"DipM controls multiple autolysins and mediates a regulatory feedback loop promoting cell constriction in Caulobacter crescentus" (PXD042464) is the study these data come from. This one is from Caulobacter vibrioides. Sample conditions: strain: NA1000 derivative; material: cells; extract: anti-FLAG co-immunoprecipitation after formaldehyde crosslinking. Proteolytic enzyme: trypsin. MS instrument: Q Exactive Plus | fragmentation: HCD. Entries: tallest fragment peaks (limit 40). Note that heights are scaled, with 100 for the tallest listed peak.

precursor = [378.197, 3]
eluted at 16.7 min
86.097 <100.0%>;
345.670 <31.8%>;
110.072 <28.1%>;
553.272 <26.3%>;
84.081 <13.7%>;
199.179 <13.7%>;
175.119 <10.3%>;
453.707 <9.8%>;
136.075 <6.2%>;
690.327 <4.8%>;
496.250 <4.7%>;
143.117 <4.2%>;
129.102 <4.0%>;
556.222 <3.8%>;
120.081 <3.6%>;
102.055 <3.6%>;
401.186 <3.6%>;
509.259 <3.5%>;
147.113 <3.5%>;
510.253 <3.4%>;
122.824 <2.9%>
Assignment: LLSEHGSFSR [confident]
Monoisotopic mass: 1131.5673 Da | Bond coverage: 6 of 9 | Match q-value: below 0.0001 | Protein: LysR-family transcriptional regulator (CCNA_03811, A0A0H3CCL0) | Residues: 14-23 | Species: Caulobacter vibrioides | Order not fixed by the main ion series: S3-E4, S7-S9
Marked peaks: [(86.10, "immonium L/I"), (102.06, "immonium E"), (110.07, "immonium H"), (120.08, "immonium F"), (175.12, "y1"), (199.18, "a2"), (345.67, "y6(2+)"), (401.19, "y7-18(2+)"), (453.71, "y8(2+)"), (496.25, "y4"), (510.25, "y9(2+)"), (553.27, "y5"), (690.33, "y6")]